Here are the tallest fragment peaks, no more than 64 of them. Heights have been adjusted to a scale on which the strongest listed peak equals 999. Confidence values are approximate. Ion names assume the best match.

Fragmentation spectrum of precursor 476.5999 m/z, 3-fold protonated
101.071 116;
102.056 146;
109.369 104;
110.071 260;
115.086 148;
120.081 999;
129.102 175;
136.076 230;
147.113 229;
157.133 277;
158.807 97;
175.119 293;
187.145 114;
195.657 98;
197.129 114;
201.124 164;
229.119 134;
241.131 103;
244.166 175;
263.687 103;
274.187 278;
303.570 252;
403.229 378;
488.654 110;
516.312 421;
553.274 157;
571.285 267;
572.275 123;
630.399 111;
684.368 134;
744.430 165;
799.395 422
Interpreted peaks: 102.06 imm E, 175.12 y1, 241.13 b2-NH3, 274.19 y2, 403.23 y3, 516.31 y4, 553.27 b5-H2O, 571.29 b5, 684.37 b6, 744.43 y6, 799.40 b7
Candidate: TRPESLDLLEVR (firm, 99%)
Chemical formula: C61H106N18O21
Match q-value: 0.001
Neutral mass: 1426.778 Da
Termini: one end was not made by the enzyme
Order not shown by the fragments: T1-S5

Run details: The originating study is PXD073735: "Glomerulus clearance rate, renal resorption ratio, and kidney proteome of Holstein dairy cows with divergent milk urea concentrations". Species sampled: Bos taurus. Recorded for this sample: strain: German Holstein; material: kidney cortex and medulla; medium: total mixed ration, 15% crude protein. Proteins were subjected to digestion with trypsin. What were the spectra measured on? Q Exactive HF.